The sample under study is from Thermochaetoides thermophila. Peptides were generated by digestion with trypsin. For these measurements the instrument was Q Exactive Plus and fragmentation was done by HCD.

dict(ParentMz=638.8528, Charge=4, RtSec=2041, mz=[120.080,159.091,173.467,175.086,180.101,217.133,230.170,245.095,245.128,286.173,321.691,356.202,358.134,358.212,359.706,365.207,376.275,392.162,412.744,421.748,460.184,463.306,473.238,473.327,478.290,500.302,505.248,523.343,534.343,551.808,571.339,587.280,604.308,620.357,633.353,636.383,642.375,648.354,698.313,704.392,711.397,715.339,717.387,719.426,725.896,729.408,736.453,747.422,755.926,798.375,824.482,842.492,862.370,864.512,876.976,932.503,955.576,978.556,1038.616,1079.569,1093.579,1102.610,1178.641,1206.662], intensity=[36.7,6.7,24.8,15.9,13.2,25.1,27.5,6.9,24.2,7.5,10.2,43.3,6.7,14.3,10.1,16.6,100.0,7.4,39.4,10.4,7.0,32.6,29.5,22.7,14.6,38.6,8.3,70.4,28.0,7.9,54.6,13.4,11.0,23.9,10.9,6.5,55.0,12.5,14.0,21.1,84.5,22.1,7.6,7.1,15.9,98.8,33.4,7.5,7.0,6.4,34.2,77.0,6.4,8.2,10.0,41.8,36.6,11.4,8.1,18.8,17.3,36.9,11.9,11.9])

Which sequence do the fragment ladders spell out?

A precursor at m/z 638.8528 with charge 4+ means a neutral mass of 2551.382 Da.

y ions: C-terminus first, starting mass water plus a proton (19.018):
y1 376.275: +357.257 = K(+229.16)
y2 523.343: +147.068 = F
y4 736.453: +213.110 = maybe G + R, or N + V; order not shown
y5 864.512: +128.059 = Q
y6 978.556: +114.044 = N
y7 1093.579: +115.023 = D
y8 1206.662: +113.083 = L/I
What remains between the final y ion and the whole peptide (MH+)? 1345.73 = an unresolved gap

b ions in order from the N-terminus, measured from a proton (1.007):
b(n) 500.302: +499.295 = maybe N + R, after taking off the terminal +229.16; order not shown
b(n) 571.339: +71.037 = A
b(n) 642.375: +71.036 = A
b(n) 729.408: +87.033 = S
b(n) 842.492: +113.084 = L/I
b(n) 955.576: +113.084 = L/I
b(n) 1102.610: +147.034 = M(+15.99)

Between the cleavages of b 1102.610 and y 1206.662, by the precursor mass: 244.12 = maybe F + P, or L/I + M; order not shown

That gives <gap 499.295>AASLLM[Oxidation]<gap 244.12>LDNQ<gap 213.110>FK[TMT6plex]; these steps do not settle the rest. L is written for L/I.

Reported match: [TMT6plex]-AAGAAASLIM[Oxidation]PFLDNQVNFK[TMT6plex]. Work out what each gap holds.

499.295: [TMT6plex]-AAGA, 499.296 by calculation
244.12: PF, 244.121 by calculation
213.110: VN, 213.111 by calculation
The peptide's calculated mass is 2551.387 Da.

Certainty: 99%
Assigned peaks: [(120.08, "imm F"), (217.13, "internal PF-28"), (230.17, "intact tag"), (245.10, "internal M[Oxidation]P"), (245.13, "internal PF"), (358.13, "internal DNQ"), (358.21, "internal PFL"), (376.28, "y1"), (392.16, "internal M[Oxidation]PF"), (473.24, "internal PFLD"), (500.30, "b4"), (505.25, "internal IM[Oxidation]PF"), (523.34, "y2"), (571.34, "b5"), (587.28, "internal PFLDN"), (620.36, "y3-17"), (642.38, "b6"), (711.40, "b7-18"), (715.34, "internal PFLDNQ"), (717.39, "y10-17^2+"), (719.43, "y4-17"), (725.90, "y10^2+"), (729.41, "b7"), (736.45, "y4"), (824.48, "b8-18"), (842.49, "b8"), (864.51, "y5"), (955.58, "b9"), (978.56, "y6"), (1038.62, "b10-64"), (1093.58, "y7"), (1102.61, "b10"), (1206.66, "y8")]